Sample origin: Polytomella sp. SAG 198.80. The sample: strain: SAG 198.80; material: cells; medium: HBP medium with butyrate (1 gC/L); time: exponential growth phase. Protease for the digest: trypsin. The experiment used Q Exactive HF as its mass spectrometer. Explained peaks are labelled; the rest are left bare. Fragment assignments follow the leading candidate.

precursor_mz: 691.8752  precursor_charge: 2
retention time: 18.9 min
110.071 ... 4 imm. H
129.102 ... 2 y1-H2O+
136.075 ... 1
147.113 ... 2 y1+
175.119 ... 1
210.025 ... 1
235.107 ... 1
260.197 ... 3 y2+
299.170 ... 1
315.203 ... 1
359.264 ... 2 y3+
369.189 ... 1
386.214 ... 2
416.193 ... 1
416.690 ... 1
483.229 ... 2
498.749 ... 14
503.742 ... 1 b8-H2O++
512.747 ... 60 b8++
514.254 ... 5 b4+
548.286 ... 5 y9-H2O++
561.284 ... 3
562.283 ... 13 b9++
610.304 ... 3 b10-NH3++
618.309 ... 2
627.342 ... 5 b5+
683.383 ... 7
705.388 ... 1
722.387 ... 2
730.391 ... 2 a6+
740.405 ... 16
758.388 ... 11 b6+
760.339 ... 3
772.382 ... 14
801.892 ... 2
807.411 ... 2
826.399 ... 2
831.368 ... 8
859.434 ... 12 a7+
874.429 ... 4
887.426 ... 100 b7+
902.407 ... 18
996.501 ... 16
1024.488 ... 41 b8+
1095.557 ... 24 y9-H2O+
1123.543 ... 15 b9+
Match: IREDLMEHVIK
Chance of being right: 99%
Molecular formula: C60H103N17O18S | Precursor mass error: -2.1 ppm | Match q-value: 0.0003 | From protein: S-adenosylmethionine synthase (PPAR00522_LOCUS7771, A0A7S0YBR9) | Residues: 209-219 | Neutral mass: 1381.736 Da
Probable second peptide in the scan: RPNDYNAAVAGSLGPTVPNR, charge 3, m/z 690.35; its peaks: 175.12 y1+; 386.21 y3+; 483.23 b4+; 683.38 y6+; 740.41 y7+; 760.34 b6+; 831.37 b7+; 902.41 b8+